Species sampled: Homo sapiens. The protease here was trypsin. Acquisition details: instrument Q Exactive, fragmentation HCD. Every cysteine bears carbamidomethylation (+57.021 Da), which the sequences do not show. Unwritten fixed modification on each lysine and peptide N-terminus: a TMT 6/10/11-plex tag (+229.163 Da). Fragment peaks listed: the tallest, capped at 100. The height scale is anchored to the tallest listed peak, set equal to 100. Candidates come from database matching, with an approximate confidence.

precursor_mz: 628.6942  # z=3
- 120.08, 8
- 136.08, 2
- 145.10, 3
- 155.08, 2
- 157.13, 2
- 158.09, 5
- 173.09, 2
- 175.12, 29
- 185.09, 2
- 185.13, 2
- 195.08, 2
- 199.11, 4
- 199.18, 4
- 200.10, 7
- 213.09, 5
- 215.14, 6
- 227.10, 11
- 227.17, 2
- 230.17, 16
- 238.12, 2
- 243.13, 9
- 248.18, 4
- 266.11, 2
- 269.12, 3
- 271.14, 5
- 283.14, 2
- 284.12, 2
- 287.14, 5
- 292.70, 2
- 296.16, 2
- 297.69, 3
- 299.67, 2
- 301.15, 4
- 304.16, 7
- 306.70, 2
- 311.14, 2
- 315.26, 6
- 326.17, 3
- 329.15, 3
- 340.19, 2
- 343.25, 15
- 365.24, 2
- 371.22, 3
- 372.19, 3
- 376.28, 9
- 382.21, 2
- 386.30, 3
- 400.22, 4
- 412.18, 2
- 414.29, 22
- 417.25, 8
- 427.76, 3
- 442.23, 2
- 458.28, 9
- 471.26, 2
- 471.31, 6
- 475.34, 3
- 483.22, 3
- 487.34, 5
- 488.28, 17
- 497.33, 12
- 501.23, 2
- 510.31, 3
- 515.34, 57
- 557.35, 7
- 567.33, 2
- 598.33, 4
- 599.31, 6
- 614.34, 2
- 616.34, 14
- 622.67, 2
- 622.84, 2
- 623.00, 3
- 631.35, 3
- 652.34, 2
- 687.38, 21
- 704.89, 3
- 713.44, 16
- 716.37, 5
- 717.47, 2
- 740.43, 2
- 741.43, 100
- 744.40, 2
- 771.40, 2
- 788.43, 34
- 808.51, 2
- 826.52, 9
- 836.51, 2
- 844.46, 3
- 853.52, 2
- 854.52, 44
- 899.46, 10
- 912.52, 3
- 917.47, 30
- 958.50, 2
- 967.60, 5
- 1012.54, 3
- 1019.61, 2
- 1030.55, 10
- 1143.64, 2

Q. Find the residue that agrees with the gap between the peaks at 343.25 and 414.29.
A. Taking the difference yields 71.04, in agreement with alanine (A), residue mass 71.04.

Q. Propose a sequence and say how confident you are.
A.
1. LATPELLETAQALER, near certain

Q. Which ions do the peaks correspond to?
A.
175.12	y1
304.16	y2
417.25	y3
488.28	y4
616.34	y5
687.38	y6
788.43	y7
917.47	y8
1030.55	y9
1143.64	y10
343.25	b1
414.29	b2
515.34	b3
741.43	b5
854.52	b6
967.60	b7
158.09	y1-NH3
287.14	y2-NH3
400.22	y3-NH3
471.26	y4-NH3
598.33	y5-H2O
599.31	y5-NH3
299.67	y5-H2O^2
899.46	y8-H2O
1012.54	y9-H2O
497.33	b3-H2O
836.51	b6-H2O
315.26	a1
386.30	a2
487.34	a3
713.44	a5
826.52	a6
145.10	internal AT-CO
155.08	internal AT-H2O
157.13	internal AL-CO
173.09	internal AT
185.13	internal AL
199.11	internal TP
199.18	internal LL-CO
200.10	internal AQ
215.14	internal EL-CO
227.10	internal PE
227.17	internal LL
243.13	internal EL
271.14	internal AQA
283.14	internal TAQ-H2O
301.15	internal TAQ
340.19	internal PEL
372.19	internal TAQA
442.23	internal QALE
230.17	intact tag

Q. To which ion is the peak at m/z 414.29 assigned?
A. The peak at m/z 414.29 comes from b2, that is, the first 2 residues (LA), charge 1+.

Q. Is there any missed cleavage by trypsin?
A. Missed sites: 0.